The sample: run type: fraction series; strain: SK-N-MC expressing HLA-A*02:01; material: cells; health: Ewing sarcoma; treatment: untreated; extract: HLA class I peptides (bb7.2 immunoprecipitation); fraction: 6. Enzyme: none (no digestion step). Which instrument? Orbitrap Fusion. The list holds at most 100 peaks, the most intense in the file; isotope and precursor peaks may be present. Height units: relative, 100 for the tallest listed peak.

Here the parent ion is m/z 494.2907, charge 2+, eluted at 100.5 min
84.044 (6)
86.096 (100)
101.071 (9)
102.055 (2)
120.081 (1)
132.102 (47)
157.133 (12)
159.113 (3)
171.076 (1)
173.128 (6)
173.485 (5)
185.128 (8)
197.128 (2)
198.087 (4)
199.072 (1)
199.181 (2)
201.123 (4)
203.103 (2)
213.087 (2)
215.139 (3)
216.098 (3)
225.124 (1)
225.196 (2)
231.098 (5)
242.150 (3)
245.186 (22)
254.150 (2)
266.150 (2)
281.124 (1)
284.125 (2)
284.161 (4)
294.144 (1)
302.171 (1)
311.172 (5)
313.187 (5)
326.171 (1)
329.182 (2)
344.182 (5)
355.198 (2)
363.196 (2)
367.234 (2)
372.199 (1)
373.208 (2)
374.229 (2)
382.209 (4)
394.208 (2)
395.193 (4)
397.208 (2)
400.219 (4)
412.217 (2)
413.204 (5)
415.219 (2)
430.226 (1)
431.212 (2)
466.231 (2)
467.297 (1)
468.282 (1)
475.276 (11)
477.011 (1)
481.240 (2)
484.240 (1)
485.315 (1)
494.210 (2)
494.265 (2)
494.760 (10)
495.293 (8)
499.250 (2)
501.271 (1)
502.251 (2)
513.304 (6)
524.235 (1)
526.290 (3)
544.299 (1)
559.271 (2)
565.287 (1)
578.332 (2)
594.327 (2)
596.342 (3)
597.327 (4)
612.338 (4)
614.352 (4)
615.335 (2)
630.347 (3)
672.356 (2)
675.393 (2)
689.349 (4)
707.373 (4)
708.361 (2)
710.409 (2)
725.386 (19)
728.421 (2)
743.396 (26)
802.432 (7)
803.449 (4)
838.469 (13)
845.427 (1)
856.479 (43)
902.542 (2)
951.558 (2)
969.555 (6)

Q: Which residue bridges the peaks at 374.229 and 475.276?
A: The match is threonine (T): gap 101.047, residue mass 101.048.

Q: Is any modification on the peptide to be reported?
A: No reportable modification.

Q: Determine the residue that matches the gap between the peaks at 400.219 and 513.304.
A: The gap equals 113.085 and corresponds to leucine or isoleucine (L/I), which has a residue mass of 113.084.

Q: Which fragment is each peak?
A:
imm(E-H2O)	84.044
imm(L/I)	86.096
imm(Q)	101.071
imm(E)	102.055
y1	132.102
a2	157.133
int. SL-CO	173.128
b2	185.128
int. LT-H2O	197.128
int. QS-H2O	198.087
int. SL	201.123
int. TE-CO	203.103
int. TE-H2O	213.087
int. LT	215.139
int. QS	216.098
int. TE	231.098
int. LQ	242.150
y2	245.186
int. SLT-H2O	284.161
int. SLT	302.171
int. LQS-H2O	311.172
b3	313.187
int. LTE-H2O	326.171
int. LQS	329.182
int. LTE	344.182
y3	374.229
b4-H2O	382.209
b4	400.219
int. SLTE	431.212
y4	475.276
b5	513.304
b6-H2O	596.342
b6-NH3	597.327
b6	614.352
y6	675.393
b7-H2O	725.386
b7	743.396
y7	803.449
b8-H2O	838.469
b8	856.479

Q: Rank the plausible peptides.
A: ALQSLTELL, probability 0.99

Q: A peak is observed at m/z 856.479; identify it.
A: m/z 856.479: b8, the first 8 residues (ALQSLTEL), charge 1+.

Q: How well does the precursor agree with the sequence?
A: The expected m/z is 494.2897, making the error +2.1 ppm.

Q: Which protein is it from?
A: Condensin-2 complex subunit D3 (NCAPD3, P42695), residues 599 to 607.

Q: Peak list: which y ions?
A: y1, y2, y3, y4, y6 and y7.